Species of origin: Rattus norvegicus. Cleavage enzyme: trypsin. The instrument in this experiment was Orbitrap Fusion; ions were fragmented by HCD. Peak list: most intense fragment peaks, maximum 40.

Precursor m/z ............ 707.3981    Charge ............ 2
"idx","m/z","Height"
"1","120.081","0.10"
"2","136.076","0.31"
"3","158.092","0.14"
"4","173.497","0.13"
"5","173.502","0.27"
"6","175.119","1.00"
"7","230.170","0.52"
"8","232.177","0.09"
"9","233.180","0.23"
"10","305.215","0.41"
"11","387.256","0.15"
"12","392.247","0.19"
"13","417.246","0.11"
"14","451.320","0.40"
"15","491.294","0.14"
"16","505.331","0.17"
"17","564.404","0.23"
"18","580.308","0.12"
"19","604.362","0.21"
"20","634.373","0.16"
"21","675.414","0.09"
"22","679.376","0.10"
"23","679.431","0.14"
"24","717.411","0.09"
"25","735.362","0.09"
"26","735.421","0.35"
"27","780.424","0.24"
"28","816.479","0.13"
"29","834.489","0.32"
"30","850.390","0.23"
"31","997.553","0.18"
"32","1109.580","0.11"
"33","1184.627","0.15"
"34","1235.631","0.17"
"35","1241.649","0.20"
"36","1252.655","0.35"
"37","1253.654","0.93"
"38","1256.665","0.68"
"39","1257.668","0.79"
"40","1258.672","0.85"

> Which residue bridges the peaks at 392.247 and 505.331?
The two peaks differ by 113.084; this matches leucine or isoleucine (L/I), residue mass 113.084.

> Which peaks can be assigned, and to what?
175.12: y1; 417.25: y3; 580.31: y4; 679.38: y5; 780.42: y6; 392.25: b1; 505.33: b2; 634.37: b3; 735.42: b4; 834.49: b5; 997.55: b6; 158.09: y1-NH3; 717.41: b4-H2O; 816.48: b5-H2O; 136.08: immonium Y; 305.22: intact tag

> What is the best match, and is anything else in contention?
(+304.21)-SLETVYLER [confident]

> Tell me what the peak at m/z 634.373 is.
Assignment for m/z 634.373: b3, i.e. the first 3 residues (SLE), charge 1+.

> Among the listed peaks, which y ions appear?
y1, y3, y4, y5 and y6.

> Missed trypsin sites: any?
None.